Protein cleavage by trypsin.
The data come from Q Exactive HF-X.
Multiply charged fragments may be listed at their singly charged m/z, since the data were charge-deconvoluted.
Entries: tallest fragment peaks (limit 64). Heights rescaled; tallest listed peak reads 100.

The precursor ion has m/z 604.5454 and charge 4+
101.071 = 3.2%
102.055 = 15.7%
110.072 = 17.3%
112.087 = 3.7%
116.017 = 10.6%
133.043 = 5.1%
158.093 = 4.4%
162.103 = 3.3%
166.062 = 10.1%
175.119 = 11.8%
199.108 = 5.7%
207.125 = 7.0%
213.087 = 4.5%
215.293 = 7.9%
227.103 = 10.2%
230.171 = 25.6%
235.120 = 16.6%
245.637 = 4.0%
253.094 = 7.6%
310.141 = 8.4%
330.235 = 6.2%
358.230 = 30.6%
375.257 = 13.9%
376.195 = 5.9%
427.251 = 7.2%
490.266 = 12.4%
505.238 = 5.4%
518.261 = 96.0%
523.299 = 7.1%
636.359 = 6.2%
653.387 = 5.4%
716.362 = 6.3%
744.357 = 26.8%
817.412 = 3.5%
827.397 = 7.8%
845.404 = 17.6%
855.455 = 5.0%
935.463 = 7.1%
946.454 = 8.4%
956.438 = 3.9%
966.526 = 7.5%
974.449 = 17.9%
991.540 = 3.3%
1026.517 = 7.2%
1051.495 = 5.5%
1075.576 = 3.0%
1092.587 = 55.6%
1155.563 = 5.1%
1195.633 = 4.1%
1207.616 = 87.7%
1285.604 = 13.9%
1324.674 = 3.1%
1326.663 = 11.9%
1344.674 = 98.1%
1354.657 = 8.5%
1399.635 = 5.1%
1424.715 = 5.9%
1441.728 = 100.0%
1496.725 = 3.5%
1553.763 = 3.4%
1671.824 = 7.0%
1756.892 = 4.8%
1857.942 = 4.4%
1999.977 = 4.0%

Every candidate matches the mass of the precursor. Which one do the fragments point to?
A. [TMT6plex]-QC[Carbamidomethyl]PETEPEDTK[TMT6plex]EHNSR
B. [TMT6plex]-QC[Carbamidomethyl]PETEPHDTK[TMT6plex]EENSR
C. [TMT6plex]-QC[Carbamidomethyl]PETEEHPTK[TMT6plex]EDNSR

B = [TMT6plex]-QC[Carbamidomethyl]PETEPHDTK[TMT6plex]EENSR. Ion matches (b and y): 10 for A, 14 for B and 9 for C.

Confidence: 0.99
Ion assignments: [(175.119, "y(1)"), (376.195, "y(3)"), (505.238, "y(4)"), (991.540, "y(6)"), (1092.587, "y(7)"), (1207.616, "y(8)"), (1344.674, "y(9)"), (1441.728, "y(10)"), (1671.824, "y(12)"), (358.230, "b(1)"), (518.261, "b(2)"), (744.357, "b(4)"), (845.404, "b(5)"), (974.449, "b(6)"), (158.093, "y(1)-NH3"), (1326.663, "y(9)-H2O"), (827.397, "b(5)-H2O"), (956.438, "b(6)-H2O"), (330.235, "a(1)"), (490.266, "a(2)"), (716.362, "a(4)"), (817.412, "a(5)"), (946.454, "a(6)"), (199.108, "int PE-CO"), (207.125, "int PH-CO"), (227.103, "int PE"), (235.120, "int PH"), (253.094, "int HD"), (101.071, "immonium Q"), (102.055, "immonium E"), (110.072, "immonium H"), (112.087, "immonium R-NH3"), (133.043, "immonium C(cam)"), (230.171, "intact tag")]